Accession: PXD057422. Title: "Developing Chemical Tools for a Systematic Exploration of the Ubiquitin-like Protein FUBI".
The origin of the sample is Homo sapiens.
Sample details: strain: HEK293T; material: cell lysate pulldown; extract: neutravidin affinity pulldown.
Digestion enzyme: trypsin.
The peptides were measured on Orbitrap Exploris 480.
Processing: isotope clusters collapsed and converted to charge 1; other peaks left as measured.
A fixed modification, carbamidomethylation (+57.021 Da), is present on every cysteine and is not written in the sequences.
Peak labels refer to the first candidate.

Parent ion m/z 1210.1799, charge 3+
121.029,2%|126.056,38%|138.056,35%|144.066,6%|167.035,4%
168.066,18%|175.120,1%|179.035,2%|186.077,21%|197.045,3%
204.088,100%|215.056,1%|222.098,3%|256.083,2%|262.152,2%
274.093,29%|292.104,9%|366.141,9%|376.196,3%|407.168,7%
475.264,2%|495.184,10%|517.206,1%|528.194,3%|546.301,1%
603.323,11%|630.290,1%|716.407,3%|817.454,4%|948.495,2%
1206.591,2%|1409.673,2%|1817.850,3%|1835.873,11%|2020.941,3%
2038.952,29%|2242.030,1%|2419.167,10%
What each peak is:
175.120 → y1
262.152 → y2
376.196 → y3
475.264 → y4
546.301 → y5
603.323 → y6
716.407 → y7
817.454 → y8
948.495 → y9
1206.591 → y12
517.206 → b4
630.290 → b5
138.056 → oxonium HexNAc fragment
144.066 → oxonium HexNAc fragment
168.066 → oxonium HexNAc-2H2O
186.077 → oxonium HexNAc-H2O
204.088 → oxonium HexNAc
274.093 → oxonium NeuAc-H2O
292.104 → oxonium NeuAc
366.141 → oxonium HexHexNAc
528.194 → oxonium Hex2HexNAc
1835.873 → Y0
2038.952 → Y1
2242.030 → Y2
Call: WTNDLGSN[Glycan:HexNAc5Hex3NeuAc1]MTIGAVNSR - probable
Molecular formula: C145H234N30O75S
Calculated monoisotopic mass: 3627.5139 Da
Error: +1.1 ppm
Backbone bonds with an ion: 11 of 16
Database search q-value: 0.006
Species: Gallus gallus
Measured neutral mass: 3627.518 Da
Residues the ladder does not order: W1-D4, G6-N8